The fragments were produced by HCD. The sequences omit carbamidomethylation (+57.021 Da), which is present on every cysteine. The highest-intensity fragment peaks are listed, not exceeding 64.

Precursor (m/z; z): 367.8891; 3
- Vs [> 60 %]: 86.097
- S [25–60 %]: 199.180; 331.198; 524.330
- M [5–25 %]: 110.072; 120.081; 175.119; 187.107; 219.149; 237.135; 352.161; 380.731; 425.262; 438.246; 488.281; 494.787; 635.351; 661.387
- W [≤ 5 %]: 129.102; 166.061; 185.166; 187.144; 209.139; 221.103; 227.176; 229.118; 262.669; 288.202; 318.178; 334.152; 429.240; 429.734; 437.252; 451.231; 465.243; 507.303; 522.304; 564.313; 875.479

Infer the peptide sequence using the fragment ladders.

The precursor ion at m/z 367.8891 carries charge 3+, so its neutral mass is 1100.645 Da.

In the y series, reading runs from the C-terminus and begins at water plus a proton (19.018):
y1 175.119: +156.101 = R
y2 288.202: +113.083 = L/I
y3 425.262: +137.060 = H
y4 524.330: +99.068 = V
y5 661.387: +137.057 = H
y7 875.479: +214.092 = a gap, perhaps D + V
Taking the last y ion from MH+ leaves 226.17 = maybe L/I + L/I

Sequence with mass gaps: [226.17 Da][214.092 Da]HVHLR. L = Leu or Ile.

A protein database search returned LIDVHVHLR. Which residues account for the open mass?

- LI: calculated 226.168, observed 226.17
- DV: calculated 214.095, observed 214.092
Peptide mass: 1100.645 Da (calculated).

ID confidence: 0.99
Explained peaks:
ion	m/z
y1	175.12
y2	288.20
y3	425.26
y4	524.33
y4++	262.67
y5	661.39
y5++	331.20
y6++	380.73
y7	875.48
y7++	438.25
y8++	494.79
b2	227.18
y4-NH3	507.30
y7-H2O++	429.24
y7-NH3++	429.73
a2	199.18
int VH-CO	209.14
int ID	229.12
int VH	237.14
int DVH	352.16
int DVHV	451.23
int IDVH	465.24
immonium L/I	86.10
immonium H	110.07